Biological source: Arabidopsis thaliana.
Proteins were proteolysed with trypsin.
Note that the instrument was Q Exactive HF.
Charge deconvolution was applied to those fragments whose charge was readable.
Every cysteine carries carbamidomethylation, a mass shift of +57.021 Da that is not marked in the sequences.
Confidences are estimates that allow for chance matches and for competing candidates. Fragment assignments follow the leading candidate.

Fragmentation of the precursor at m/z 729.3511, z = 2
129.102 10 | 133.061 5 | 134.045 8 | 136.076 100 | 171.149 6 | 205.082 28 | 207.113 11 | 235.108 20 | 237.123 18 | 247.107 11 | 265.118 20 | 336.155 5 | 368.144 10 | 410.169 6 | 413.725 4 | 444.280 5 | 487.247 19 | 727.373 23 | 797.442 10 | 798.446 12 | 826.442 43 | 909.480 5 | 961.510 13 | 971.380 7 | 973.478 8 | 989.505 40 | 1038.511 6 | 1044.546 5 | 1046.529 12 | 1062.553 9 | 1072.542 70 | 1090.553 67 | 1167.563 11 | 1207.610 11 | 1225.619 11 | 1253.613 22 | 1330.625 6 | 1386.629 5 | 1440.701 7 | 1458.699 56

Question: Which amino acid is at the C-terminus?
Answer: Aspartate (D).

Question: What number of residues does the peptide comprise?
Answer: Length: 12 residues.

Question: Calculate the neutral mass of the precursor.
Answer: 1456.688 Da, the result of (m/z minus 1.00728) times 2.

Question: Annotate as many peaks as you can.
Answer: y_1+ (134.045), y_2+ (205.082), y_3+ (368.144), b_6+ (727.373), b_7+ (826.442), b_7++ (413.725), b_8+ (989.505), b_9+ (1090.553), b_10+ (1253.613), b_9-H2O+ (1072.542), a_2+ (171.149), a_7+ (798.446), a_8+ (961.510), a_9+ (1062.553), a_10+ (1225.619), internal YA-CO (207.113), internal YA (235.108), internal YT-CO (237.123), internal YT-H2O (247.107), internal YT (265.118), internal TYA (336.155), immonium Y (136.076)

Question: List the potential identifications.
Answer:
1. VVDREQVYTYAD: high

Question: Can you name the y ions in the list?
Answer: y1, y2 and y3.